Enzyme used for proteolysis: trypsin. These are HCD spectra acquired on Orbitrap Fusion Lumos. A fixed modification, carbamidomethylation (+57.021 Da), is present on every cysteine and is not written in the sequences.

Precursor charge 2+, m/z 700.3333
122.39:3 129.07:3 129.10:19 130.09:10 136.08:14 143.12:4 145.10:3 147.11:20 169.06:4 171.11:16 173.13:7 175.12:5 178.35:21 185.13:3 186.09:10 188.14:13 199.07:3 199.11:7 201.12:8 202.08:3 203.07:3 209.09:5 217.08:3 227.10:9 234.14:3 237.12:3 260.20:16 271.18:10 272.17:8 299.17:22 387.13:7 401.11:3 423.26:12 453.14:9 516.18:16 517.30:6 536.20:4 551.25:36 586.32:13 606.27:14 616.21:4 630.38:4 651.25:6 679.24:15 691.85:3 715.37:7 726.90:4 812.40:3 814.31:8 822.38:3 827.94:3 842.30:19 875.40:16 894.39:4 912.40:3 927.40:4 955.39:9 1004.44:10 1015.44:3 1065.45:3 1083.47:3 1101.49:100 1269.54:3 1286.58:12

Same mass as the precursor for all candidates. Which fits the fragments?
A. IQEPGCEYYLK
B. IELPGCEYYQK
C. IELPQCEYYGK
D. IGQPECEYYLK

D. For the b and y ions, the match counts are 7 for A, 2 for B, 2 for C and 12 for D.

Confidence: near certain, 99%
Peak annotations: 147.11 y1; 260.20 y2; 423.26 y3; 586.32 y4; 715.37 y5; 875.40 y6; 1004.44 y7; 1101.49 y8; 551.25 y8 2+; 1286.58 y10; 171.11 b2; 299.17 b3; 129.10 y1-H2O; 130.09 y1-NH3; 1083.47 y8-H2O; 606.27 y9-H2O 2+; 1269.54 y10-NH3; 143.12 a2; 271.18 a3; 186.09 GQ internal; 199.11 PE-CO internal; 209.09 PE-H2O internal; 227.10 PE internal; 387.13 PEC internal; 453.14 CEY internal; 516.18 PECE internal; 616.21 CEYY internal; 679.24 PECEY internal; 842.30 PECEYY internal; 136.08 immonium Y